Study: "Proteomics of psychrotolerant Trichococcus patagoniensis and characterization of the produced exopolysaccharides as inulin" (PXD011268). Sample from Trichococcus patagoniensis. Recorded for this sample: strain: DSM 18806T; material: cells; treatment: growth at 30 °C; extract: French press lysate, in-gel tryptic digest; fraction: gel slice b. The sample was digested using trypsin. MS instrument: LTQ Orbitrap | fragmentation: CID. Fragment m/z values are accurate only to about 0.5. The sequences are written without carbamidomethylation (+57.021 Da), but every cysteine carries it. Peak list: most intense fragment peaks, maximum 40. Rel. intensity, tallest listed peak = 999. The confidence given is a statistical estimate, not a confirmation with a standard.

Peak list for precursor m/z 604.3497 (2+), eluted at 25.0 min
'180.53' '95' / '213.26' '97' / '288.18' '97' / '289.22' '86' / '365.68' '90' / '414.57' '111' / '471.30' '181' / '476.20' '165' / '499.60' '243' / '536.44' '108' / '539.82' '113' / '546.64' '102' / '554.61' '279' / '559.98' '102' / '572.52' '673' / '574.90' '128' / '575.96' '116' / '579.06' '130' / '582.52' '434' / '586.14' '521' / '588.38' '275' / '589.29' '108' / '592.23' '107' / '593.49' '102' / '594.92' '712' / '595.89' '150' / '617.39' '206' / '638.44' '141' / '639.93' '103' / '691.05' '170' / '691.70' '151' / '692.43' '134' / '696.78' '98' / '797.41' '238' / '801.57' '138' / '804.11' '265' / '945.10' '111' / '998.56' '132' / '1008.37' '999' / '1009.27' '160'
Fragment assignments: 592.23 = y5; 691.05 = y6; 804.11 = y7; 476.20 = y8(2+); 1008.37 = y9; 594.92 = precursor-H2O(2+); 1009.27 = y9 13C
Leading candidate: AKGFLVGQIM(ox)K - very high
PTMs: oxidation on M10; Theoretical neutral mass: 1206.6795 Da; Mass error: +4.5 ppm; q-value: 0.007; Protein's organism: Trichococcus patagoniensis; Measured neutral mass: 1206.685 Da